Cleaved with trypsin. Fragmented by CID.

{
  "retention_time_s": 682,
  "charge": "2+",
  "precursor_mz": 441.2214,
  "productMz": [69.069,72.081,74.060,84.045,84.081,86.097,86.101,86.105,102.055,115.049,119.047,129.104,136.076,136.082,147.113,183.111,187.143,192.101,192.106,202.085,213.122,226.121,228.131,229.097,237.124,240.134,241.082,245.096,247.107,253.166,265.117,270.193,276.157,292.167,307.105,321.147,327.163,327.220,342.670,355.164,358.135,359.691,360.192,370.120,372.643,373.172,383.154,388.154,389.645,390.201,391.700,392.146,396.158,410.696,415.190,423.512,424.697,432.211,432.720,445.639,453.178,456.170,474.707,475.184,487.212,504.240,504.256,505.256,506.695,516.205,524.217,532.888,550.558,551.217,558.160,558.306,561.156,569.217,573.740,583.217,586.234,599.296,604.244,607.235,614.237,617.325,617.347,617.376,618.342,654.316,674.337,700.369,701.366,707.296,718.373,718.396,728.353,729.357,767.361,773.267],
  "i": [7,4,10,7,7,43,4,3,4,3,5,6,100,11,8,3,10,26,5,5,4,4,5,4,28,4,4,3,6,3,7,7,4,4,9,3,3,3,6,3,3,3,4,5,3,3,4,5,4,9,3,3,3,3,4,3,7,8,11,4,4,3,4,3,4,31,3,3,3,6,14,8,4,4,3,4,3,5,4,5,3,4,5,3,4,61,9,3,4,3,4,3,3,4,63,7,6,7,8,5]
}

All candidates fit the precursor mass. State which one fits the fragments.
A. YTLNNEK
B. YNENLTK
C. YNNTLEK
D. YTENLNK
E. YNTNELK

(A)
Ion types: b and y; matched: 8 for A, 3 for B, 4 for C, 5 for D and 3 for E.

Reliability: confident, 99%
Peak labels:
74.060,imm(T)
84.045,imm(E-H2O)
84.081,imm(K-NH3)
86.097,imm(L/I)
102.055,imm(E)
136.076,imm(Y)
147.113,y1
237.124,a2
247.107,b2-H2O
265.117,b2
276.157,y2
358.135,internal-NNE
359.691,y6++
360.192,b3-H2O
373.172,y3-NH3
390.201,y3
432.211,prec-H2O++
487.212,y4-NH3
504.240,y4
617.325,y5
700.369,y6-H2O
718.373,y6